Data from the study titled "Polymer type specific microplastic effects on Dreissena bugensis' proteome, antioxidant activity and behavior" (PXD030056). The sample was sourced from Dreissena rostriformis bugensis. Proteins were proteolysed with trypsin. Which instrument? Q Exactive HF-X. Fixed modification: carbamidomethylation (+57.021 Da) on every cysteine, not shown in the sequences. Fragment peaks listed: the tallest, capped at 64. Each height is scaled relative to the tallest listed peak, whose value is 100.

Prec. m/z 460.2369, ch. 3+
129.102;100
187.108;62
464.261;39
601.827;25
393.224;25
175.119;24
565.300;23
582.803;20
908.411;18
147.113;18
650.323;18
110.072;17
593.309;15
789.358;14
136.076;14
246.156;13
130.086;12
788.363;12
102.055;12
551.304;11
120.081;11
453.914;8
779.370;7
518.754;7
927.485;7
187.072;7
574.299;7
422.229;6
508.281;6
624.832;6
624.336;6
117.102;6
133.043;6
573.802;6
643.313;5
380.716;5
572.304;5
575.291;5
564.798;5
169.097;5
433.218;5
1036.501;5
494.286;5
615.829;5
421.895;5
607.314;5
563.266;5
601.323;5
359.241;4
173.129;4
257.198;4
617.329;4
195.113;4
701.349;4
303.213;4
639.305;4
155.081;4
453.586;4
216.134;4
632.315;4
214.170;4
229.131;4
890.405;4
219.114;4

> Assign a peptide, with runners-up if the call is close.
DVKKEEGEAFAR, probability 99%

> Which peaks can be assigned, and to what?
102.055: imm. E
120.081: imm. F
175.119: y1
187.072: internal EG
187.108: a2
219.114: internal AF
229.131: y2-NH3
246.156: y2
257.198: internal KK
393.224: y3
421.895: y11^3
422.229: y11^3 iso1
464.261: y4
518.754: y9^2
573.802: y10-H2O^2
574.299: y10-H2O^2 iso1
575.291: y5-H2O
582.803: y10^2
593.309: y5
632.315: y6-H2O
650.323: y6
779.370: y7
890.405: y8-H2O
908.411: y8
1036.501: y9